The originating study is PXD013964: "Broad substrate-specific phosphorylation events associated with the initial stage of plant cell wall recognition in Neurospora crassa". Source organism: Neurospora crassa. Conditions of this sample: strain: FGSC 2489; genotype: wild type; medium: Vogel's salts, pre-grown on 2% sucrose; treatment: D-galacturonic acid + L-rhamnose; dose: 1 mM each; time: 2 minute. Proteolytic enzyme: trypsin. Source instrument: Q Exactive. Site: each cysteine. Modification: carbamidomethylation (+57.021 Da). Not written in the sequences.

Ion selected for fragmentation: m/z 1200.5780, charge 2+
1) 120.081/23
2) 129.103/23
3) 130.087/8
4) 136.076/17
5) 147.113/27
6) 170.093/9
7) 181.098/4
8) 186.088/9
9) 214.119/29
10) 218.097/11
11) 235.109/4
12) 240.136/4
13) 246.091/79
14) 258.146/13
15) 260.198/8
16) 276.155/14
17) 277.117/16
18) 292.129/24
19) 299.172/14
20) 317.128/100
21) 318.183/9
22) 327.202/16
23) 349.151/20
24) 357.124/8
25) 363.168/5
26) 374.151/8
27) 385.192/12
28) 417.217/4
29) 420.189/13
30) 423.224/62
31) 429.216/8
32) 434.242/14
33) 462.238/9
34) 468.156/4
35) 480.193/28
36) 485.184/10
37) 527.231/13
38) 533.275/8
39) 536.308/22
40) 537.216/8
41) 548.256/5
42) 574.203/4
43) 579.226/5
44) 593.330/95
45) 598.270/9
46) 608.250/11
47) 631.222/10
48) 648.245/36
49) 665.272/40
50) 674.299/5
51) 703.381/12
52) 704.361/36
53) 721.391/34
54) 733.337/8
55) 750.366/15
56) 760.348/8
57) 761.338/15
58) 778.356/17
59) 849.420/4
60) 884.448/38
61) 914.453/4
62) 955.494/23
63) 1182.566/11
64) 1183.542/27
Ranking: {"VNLMDASGAEHKAEDDTATAILK": 0.55}
Peaks accounted for: 129.103 is y1-H2O, 130.087 is y1-NH3, 147.113 is y1, 214.119 is b2, 260.198 is y2, 327.202 is b3, 914.453 is y18^2+